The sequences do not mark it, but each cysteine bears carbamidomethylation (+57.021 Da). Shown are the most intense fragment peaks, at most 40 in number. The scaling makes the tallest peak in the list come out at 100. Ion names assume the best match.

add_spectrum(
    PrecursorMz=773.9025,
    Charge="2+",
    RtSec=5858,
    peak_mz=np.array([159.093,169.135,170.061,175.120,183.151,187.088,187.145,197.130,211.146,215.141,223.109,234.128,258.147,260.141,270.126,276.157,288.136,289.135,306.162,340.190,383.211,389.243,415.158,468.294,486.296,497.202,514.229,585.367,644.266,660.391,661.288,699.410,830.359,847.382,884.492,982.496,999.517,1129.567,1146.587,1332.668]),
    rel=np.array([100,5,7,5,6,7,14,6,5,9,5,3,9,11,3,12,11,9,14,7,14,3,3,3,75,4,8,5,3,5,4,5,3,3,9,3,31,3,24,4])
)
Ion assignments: y2 at 276.157, y3 at 389.243, y4 at 486.296, y5 at 585.367, y6 at 699.410, y8 at 884.492, y9 at 999.517, y10 at 1146.587, y11 at 1332.668, b2 at 215.141, y2-H2O at 258.147, y9-NH3 at 982.496, y10-NH3 at 1129.567, b2-H2O at 197.130, b3-H2O at 383.211, a2 at 187.145, internal-PI-CO at 183.151, internal-PI at 211.146, internal-TW-CO at 260.141, internal-TW-H2O at 270.126, internal-TW at 288.136, internal-PIE at 340.190, internal-N(+0.98)GQN at 415.158, imm(W) at 159.093
Leading candidate: ITWFN(+0.98)GQNVPIEK
Estimated probability: 98%
Close rivals: nothing close
Modifications: deamidation on N5
Chemical formula: C72H107N17O21
Mass error: +5.0 ppm

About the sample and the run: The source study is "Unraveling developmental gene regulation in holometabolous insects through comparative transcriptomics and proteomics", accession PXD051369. Sample organism: Bombyx mori. Experimental condition: material: whole animal; time: egg, freshly laid (white); stage: egg. Digestion was done with trypsin. Spectra were recorded on Orbitrap Exploris 480 using HCD fragmentation.